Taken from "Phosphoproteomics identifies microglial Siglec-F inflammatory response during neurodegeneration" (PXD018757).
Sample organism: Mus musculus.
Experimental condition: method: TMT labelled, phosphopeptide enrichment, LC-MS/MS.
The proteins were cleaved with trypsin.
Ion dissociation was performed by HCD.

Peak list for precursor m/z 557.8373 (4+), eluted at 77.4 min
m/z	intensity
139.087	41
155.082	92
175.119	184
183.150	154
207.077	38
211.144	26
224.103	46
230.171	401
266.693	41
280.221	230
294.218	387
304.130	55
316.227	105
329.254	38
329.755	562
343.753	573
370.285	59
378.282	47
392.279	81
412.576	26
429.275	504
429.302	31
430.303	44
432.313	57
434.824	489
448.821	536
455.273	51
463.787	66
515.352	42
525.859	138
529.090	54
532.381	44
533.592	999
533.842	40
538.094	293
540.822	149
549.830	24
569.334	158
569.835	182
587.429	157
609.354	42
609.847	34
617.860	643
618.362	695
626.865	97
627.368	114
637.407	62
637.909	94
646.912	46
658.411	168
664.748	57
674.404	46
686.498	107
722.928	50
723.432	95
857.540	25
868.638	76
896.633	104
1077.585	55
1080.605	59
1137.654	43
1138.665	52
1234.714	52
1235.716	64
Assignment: (+229.16)-K(+229.16)VPLPGPGS(+79.97)PEVK(+229.16)R (99%)
Mods: a TMT 6/10/11-plex tag on the N-terminus, a TMT 6/10/11-plex tag on K1, phosphorylation on S9 and a TMT 6/10/11-plex tag on K13
Monoisotopic mass: 2227.3062 Da
Mass error: +6.2 ppm
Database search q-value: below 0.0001
Organism: Mus musculus
Precursor neutral mass: 2227.320 Da
Order not shown by the fragments: P5-G6, P7-S9, P10-E11
Peak assignments: [(155.082, "internal PG"), (175.119, "y1"), (183.150, "internal PL-28"), (211.144, "internal PL"), (230.171, "tag ion"), (266.693, "y2^2+"), (294.218, "b1^2+"), (316.227, "y3^2+"), (343.753, "b2^2+"), (392.279, "b3^2+"), (429.275, "y5^2+"), (448.821, "b4^2+"), (463.787, "y6-98^2+"), (515.352, "y2-17"), (525.859, "b6^2+"), (532.381, "y2"), (540.822, "y8-98^2+"), (569.334, "y9-98^2+"), (569.835, "y9-98^2+ 13C"), (587.429, "b1"), (617.860, "y10-98^2+"), (618.362, "y10-98^2+ 13C"), (637.407, "b9-98^2+"), (637.909, "b9-98^2+ 13C"), (674.404, "y11-98^2+"), (686.498, "b2"), (722.928, "y12-98^2+"), (857.540, "y5"), (868.638, "a4"), (896.633, "b4"), (1137.654, "y9-98"), (1138.665, "y9-98 13C"), (1234.714, "y10-98"), (1235.716, "y10-98 13C")]